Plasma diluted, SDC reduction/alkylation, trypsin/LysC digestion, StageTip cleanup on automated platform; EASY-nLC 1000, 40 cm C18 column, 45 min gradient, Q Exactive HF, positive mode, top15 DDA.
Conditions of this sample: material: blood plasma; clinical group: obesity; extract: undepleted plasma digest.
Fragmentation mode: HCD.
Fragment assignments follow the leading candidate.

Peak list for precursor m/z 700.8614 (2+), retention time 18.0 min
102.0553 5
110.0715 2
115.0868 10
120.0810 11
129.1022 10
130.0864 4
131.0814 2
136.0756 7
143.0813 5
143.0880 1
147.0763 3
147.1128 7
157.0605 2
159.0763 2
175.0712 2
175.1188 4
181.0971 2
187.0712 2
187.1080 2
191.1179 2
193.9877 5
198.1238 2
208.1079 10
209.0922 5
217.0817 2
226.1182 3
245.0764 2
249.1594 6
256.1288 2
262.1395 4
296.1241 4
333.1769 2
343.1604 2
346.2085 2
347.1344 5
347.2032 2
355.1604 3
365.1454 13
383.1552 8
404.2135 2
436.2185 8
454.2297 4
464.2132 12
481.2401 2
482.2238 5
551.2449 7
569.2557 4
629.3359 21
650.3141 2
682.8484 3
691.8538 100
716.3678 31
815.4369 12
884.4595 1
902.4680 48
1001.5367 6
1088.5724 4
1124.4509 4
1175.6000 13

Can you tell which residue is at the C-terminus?
Residue: arginine (R).

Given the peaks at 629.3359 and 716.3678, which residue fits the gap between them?
The residue mass of serine (S) is 87.0320, which matches the gap of 87.0319.

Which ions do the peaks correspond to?
* 175.1188 = y1 +R
* 347.2032 = y3 +TA
* 629.3359 = y6 +PGQ
* 716.3678 = y7 +S
* 815.4369 = y8 +V
* 902.4680 = y9 +S
* 1001.5367 = y10 +V
* 1088.5724 = y11 +S
* 1175.6000 = y12 +S
* 226.1182 = b2 +QP
* 884.4595 = y9-H2O
* 208.1079 = b2-H2O
* 209.0922 = b2-NH3
* 296.1241 = b3-NH3
* 383.1552 = b4-NH3
* 481.2401 = b5-H2O
* 482.2238 = b5-NH3
* 569.2557 = b6-NH3
* 198.1238 = a2
* 691.8538 = p-H2O++
* 147.0763 = int. SS-CO
* 157.0605 = int. SS-H2O
* 175.0712 = int. SS
* 187.1080 = int. SV

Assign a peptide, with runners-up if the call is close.
QPSSVSVSPGQTAR
Posterior probability: 99%

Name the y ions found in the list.
y1, y3, y6, y7, y8, y9, y10, y11 and y12.

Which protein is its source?
Immunoglobulin lambda variable 3-27 (IGLV3-27, P01718), residues 25 to 38.

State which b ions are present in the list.
b2.